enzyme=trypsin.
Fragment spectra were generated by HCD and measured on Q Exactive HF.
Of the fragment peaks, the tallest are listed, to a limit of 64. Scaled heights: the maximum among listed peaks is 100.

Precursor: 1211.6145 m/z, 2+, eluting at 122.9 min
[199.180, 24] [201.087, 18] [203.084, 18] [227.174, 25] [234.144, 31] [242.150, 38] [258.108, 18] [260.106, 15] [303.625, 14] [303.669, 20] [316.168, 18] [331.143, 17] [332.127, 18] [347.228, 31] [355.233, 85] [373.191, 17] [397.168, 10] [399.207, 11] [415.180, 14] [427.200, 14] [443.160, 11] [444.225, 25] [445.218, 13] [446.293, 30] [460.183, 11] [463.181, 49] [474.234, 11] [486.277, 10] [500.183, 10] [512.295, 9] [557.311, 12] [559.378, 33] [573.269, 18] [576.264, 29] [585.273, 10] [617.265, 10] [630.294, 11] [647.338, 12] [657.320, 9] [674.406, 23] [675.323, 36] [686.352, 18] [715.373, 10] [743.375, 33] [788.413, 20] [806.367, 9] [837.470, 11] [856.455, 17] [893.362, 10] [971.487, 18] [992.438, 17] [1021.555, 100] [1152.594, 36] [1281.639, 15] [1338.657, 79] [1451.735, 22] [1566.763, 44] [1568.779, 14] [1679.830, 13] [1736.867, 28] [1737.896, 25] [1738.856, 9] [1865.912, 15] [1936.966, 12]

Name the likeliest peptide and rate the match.
ILQMAEGIDIGEMPSYDLVLSK
Confidence: 0.99
Other possibilities: nothing close

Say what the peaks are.
  199.180 a2
  201.087 internal AE
  203.084 internal MA
  227.174 b2
  234.144 y2
  242.150 internal LQ
  258.108 internal AEG
  260.106 internal QM
  331.143 internal QMA
  332.127 internal MAE
  347.228 y3
  355.233 b3
  373.191 internal LQM
  415.180 internal EGID
  444.225 internal LQMA
  446.293 y4
  460.183 internal QMAE
  463.181 internal PSYD
  486.277 b4
  557.311 b5
  559.378 y5
  576.264 internal PSYDL
  674.406 y6
  686.352 b6
  715.373 a7
  743.375 b7
  837.470 y7
  856.455 b8
  971.487 b9
  1021.555 y9
  1152.594 y10
  1281.639 y11
  1338.657 y12
  1451.735 y13
  1566.763 y14
  1679.830 y15
  1736.867 y16
  1865.912 y17
  1936.966 y18

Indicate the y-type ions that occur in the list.
y2, y3, y4, y5, y6, y7, y9, y10, y11, y12, y13, y14, y15, y16, y17 and y18.

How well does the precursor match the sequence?
The deviation from the calculated m/z of 1211.6158 is -1.1 ppm.